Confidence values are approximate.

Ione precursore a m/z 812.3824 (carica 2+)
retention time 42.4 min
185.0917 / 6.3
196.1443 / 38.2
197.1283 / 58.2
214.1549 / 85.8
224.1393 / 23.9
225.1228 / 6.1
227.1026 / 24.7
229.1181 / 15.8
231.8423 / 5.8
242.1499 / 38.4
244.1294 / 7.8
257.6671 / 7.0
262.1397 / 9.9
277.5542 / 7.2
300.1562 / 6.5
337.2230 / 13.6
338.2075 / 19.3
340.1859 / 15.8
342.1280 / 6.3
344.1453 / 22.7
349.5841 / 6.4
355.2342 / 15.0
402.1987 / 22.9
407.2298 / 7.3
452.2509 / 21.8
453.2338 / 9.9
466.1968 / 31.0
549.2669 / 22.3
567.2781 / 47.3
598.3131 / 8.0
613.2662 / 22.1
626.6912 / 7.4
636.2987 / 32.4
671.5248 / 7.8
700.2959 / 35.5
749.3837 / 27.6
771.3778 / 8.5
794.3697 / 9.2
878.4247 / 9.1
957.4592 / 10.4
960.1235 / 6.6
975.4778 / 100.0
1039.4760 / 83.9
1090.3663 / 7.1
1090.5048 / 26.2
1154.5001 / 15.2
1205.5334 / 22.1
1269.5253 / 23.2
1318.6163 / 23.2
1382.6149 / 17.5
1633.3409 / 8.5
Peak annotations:
* 262.1397 = y(2)
* 466.1968 = y(4)
* 613.2662 = y(5)
* 700.2959 = y(6)
* 1039.4760 = y(9)
* 1154.5001 = y(10)
* 1269.5253 = y(11)
* 1382.6149 = y(12)
* 242.1499 = b(2)
* 355.2342 = b(3)
* 244.1294 = y(2)-H2O
* 402.1987 = y(4)-CH4SO
* 549.2669 = y(5)-CH4SO
* 636.2987 = y(6)-CH4SO
* 749.3837 = y(7)-CH4SO
* 878.4247 = y(8)-CH4SO
* 975.4778 = y(9)-CH4SO
* 1090.5048 = y(10)-CH4SO
* 1205.5334 = y(11)-CH4SO
* 1318.6163 = y(12)-CH4SO
* 224.1393 = b(2)-H2O
* 225.1228 = b(2)-NH3
* 337.2230 = b(3)-H2O
* 338.2075 = b(3)-NH3
* 452.2509 = b(4)-H2O
* 453.2338 = b(4)-NH3
* 567.2781 = b(5)-H2O
* 214.1549 = a(2)
* 227.1026 = int PE
* 229.1181 = int LD
* 340.1859 = int PEL
* 342.1280 = int DPE
* 344.1453 = int LDD
Proposed peptide: QLLDDPELSFGM[+15.9949]DK [secure, 99%]
PTMs: oxidation on M12
Elemental formula: C70H110N16O26S
Explained intensity: 81%
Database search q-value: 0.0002
From protein: Glycogen synthase (glgA, Q8KAY6)
Residues: 234-247
Protein's organism: Chlorobaculum tepidum
Order taken from the database: Q1-L2, P6-L8, G11-M12, D13-K14

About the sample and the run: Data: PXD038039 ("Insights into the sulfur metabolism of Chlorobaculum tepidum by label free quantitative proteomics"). The material is from Chlorobaculum tepidum TLS. Experimental condition: material: extracellular sulfur globules; time: 20 hours post incubation. The digesting enzyme was trypsin. Precursors were fragmented using HCD.